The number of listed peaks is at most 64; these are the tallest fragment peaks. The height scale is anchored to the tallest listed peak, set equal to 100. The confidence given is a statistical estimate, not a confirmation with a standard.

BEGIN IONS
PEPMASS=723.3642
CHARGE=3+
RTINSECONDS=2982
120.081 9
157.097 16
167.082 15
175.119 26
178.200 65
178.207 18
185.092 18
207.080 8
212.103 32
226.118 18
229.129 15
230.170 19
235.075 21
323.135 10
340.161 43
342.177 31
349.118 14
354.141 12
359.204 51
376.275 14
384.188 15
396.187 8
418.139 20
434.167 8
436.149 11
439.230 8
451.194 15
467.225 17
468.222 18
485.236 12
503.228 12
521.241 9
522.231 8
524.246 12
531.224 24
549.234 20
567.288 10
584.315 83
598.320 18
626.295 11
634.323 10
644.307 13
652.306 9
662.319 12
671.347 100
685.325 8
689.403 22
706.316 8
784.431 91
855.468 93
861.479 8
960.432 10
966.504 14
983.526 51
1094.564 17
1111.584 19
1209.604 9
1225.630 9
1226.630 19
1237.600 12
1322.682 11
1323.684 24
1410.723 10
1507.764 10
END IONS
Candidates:
1. M[Oxidation]SGGSLIPSPNQQALSPQPSR [99%]
Chemical formula: C90H150N28O32S; Calculated mass: 2167.0692 Da; Mass error: +0.7 ppm; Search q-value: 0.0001
Fragment ions: 157.10: internal PS-CO | 167.08: internal PS-H2O | 175.12: y1+ | 185.09: internal PS | 207.08: a2+ | 212.10: internal PN | 226.12: internal PQ | 235.08: b2+ | 340.16: internal PNQ | 342.18: y3-NH3+ | 349.12: b4+ | 359.20: y3+ | 396.19: internal PSPN | 418.14: b5-H2O+ | 436.15: b5+ | 468.22: internal PNQQ | 485.24: b6-CH4SO+ | 521.24: a6+ | 524.25: internal PSPNQ | 531.22: b6-H2O+ | 549.23: b6+ | 567.29: y5-NH3+ | 584.32: y5+ | 598.32: b7-CH4SO+ | 634.32: a7+ | 644.31: b7-H2O+ | 652.31: internal PSPNQQ | 662.32: b7+ | 671.35: y6+ | 784.43: y7+ | 855.47: y8+ | 966.50: y9-NH3+ | 983.53: y9+ | 1094.56: y10-NH3+ | 1111.58: y10+ | 1225.63: y11+ | 1322.68: y12+

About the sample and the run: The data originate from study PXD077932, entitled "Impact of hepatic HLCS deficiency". The sample was sourced from Mus musculus. Conditions of this sample: run type: fraction series; material: liver; genotype: Hlcs floxed; time: 24 h fasted; tmt mix: eGFP-injected control and iCre-injected Hlcs liver knockout; fraction: 11. Proteolysis: trypsin. Spectra were acquired by HCD fragmentation; the instrument was Orbitrap Fusion Lumos.